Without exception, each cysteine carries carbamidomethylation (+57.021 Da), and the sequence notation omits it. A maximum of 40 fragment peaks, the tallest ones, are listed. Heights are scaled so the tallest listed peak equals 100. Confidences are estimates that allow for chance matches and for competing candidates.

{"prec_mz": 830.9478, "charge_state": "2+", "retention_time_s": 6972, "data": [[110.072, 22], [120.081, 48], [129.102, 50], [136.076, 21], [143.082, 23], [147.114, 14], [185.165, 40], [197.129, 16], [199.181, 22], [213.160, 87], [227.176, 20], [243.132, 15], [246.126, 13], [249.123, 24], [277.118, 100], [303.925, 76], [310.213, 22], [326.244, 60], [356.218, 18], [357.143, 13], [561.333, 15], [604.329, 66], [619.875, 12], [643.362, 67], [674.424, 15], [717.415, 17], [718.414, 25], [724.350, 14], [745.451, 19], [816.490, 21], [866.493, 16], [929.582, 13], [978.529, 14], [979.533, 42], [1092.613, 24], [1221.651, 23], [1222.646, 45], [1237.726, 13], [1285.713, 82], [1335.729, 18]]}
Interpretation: FEVPSGDLAALLSSVR
Posterior probability: 90%
Other possibilities: none found
Modifications: none
Chemical formula: C74H121N19O24
Monoisotopic mass: 1659.8832 Da
Mass error: -1.3 ppm
Matched intensity: 33%
Protein's organism: Mus musculus
What each peak is:
mz,ion
277.118,b_2
1285.713,y_13
643.362,y_13^2+
120.081,immonium F
249.123,a_2
816.490,y_8
745.451,y_7
674.424,y_6
561.333,y_5
357.143,int(PSGD)
929.582,y_9

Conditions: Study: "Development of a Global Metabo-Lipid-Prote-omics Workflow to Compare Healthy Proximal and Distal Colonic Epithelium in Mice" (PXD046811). Taxonomy: Mus musculus. The proteins were cleaved with trypsin. These are HCD spectra acquired on Q Exactive HF-X.